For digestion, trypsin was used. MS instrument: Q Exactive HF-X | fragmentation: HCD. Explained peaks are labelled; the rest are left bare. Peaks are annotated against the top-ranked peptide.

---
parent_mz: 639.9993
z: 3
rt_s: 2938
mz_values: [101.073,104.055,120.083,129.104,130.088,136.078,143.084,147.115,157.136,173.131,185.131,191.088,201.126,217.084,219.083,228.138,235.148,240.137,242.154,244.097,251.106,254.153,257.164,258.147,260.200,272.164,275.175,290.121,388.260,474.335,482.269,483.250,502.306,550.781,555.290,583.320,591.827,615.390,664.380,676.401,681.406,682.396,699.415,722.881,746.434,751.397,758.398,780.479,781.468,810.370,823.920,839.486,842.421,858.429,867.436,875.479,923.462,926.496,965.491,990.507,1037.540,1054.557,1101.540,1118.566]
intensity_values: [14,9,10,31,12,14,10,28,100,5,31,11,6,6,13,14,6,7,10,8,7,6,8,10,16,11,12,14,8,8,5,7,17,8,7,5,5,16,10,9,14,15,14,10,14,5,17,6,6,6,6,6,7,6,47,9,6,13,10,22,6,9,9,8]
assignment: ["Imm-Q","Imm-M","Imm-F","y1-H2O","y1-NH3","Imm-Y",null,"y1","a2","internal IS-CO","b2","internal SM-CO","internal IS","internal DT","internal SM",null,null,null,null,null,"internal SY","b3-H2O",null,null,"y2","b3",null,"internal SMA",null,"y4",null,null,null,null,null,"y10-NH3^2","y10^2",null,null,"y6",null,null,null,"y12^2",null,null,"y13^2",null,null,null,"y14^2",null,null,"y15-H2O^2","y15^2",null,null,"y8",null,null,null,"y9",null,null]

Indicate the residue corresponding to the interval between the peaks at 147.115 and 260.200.
Measured gap 113.085 versus residue mass 113.084: a match to leucine or isoleucine (L/I).

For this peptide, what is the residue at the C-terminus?
The residue is lysine (K).

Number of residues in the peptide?
A total of 17 residues.

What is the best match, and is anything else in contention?
AISMAFDKQSYSDTILK (0.99)
Likely interfering peptide: QKELTVVQDEMLNIQK/3 at m/z 639.35, with b2 (257.164) | y2 (275.175) | y3 (388.260) | y4 (502.306) | y5 (615.390) | b6 (699.415) | y6 (746.434) | y7 (875.479) | y8 (990.507) | y9 (1118.566)